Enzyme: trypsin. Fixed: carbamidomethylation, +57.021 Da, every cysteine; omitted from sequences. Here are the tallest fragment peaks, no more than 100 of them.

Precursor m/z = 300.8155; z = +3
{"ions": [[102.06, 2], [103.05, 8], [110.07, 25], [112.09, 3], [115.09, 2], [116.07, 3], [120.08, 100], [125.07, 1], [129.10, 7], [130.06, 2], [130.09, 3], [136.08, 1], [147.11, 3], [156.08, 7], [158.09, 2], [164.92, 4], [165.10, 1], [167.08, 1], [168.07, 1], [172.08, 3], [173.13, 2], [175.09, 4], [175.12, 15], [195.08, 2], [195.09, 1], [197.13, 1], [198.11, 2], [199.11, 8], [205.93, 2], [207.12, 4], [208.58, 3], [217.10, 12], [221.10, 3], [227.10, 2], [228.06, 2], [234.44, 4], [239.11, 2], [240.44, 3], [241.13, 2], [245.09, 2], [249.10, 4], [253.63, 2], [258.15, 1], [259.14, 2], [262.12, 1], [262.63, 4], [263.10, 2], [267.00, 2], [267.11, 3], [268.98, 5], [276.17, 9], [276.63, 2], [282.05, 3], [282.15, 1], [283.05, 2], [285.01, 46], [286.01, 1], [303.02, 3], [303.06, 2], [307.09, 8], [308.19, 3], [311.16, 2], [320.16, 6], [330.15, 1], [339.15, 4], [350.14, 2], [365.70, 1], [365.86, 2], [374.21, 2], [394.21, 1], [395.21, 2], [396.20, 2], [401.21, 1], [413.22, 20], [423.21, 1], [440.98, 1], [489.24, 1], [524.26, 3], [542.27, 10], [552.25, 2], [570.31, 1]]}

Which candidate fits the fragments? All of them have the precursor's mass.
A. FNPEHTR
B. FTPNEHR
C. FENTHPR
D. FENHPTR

FNPEHTR, option A. Matched b and y fragment ions: 7 for A, 1 for B, 1 for C and 2 for D.

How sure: firm, 99%
Identified fragments: 175.12 [y1]; 276.17 [y2]; 413.22 [y3]; 207.12 [y3++]; 542.27 [y4]; 320.16 [y5++]; 262.12 [b2]; 158.09 [y1-NH3]; 258.15 [y2-H2O]; 259.14 [y2-NH3]; 395.21 [y3-H2O]; 396.20 [y3-NH3]; 198.11 [y3-H2O++]; 524.26 [y4-H2O]; 262.63 [y4-H2O++]; 311.16 [y5-H2O++]; 245.09 [b2-NH3]; 199.11 [PE-CO internal]; 221.10 [HT-H2O internal]; 227.10 [PE internal]; 239.11 [HT internal]; 249.10 [EH-H2O internal]; 267.11 [EH internal]; 102.06 [Imm-E]; 110.07 [Imm-H]; 112.09 [Imm-R-NH3]; 120.08 [Imm-F]